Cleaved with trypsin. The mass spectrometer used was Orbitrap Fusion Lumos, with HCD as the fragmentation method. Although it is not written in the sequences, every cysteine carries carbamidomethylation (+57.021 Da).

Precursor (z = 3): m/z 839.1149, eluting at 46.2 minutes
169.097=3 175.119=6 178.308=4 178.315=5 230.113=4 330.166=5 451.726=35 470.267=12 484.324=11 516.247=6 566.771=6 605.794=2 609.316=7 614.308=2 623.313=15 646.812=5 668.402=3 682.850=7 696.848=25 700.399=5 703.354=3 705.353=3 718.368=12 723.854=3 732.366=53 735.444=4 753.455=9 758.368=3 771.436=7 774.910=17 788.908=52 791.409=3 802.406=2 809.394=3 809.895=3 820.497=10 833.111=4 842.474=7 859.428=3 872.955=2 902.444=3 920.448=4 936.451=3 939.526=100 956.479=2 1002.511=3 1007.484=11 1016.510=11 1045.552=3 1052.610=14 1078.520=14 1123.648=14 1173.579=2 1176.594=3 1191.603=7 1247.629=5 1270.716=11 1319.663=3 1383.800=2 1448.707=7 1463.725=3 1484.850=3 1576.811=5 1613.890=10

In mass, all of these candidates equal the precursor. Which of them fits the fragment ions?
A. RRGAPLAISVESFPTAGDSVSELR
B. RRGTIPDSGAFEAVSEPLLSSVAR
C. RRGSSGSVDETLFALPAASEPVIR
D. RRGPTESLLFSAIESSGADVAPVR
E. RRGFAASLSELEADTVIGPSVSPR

C

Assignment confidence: 0.99
Assignments: [(939.53, "y(9)"), (732.37, "b(14) 2+"), (788.91, "b(15) 2+"), (451.73, "b(9) 2+"), (696.85, "b(13) 2+"), (623.31, "b(12) 2+"), (1123.65, "y(11)"), (1052.61, "y(10)"), (470.27, "y(9) 2+"), (484.32, "y(4)"), (1270.72, "y(12)"), (1016.51, "b(20) 2+"), (1613.89, "y(15)"), (842.47, "y(8)"), (771.44, "y(7)"), (566.77, "b(11) 2+"), (516.25, "b(10) 2+"), (175.12, "y(1)"), (700.40, "y(6)"), (1576.81, "b(15)"), (230.11, "internal-AAS"), (833.11, "p-H2O 3+"), (902.44, "b(9)"), (1463.73, "b(14)"), (723.85, "b(14)-NH3 2+"), (169.10, "internal-PA"), (1484.85, "y(14)"), (1383.80, "y(13)"), (614.31, "b(12)-H2O 2+"), (872.96, "b(17) 2+")]